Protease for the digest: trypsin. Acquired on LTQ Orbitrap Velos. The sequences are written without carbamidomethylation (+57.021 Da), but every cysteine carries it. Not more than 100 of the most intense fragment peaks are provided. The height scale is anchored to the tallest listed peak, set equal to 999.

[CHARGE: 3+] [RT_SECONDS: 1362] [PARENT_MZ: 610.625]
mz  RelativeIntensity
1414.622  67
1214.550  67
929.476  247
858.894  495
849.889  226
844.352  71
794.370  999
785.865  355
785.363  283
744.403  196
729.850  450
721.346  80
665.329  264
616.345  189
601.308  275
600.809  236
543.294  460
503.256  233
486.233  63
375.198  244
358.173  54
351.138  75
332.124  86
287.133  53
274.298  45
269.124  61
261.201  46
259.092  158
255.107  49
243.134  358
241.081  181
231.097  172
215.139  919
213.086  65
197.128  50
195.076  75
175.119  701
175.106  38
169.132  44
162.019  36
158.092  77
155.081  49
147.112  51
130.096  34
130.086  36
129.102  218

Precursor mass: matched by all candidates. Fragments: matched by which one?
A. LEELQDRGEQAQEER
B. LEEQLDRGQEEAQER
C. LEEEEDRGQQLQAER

C, namely LEEEEDRGQQLQAER. The matched b and y ions number 5 for A, 6 for B and 13 for C.

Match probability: 99%
Annotated peaks: {"y1-NH3": 158.092, "y1": 175.119, "a2": 215.139, "int EE-CO": 231.097, "int EE-H2O": 241.081, "b2": 243.134, "int EE": 259.092, "y2-NH3": 287.133, "y3-NH3": 358.173, "y3": 375.198, "y4-NH3": 486.233, "y4": 503.256, "y9²⁺": 543.294, "y10²⁺": 600.809, "y10²⁺ iso1": 601.308, "y5": 616.345, "y11²⁺": 665.329, "y12²⁺": 729.850, "y6": 744.403, "y13-H2O²⁺": 785.363, "y13-NH3²⁺": 785.865, "y13²⁺": 794.370, "y14-H2O²⁺": 849.889, "y14²⁺": 858.894, "y8": 929.476}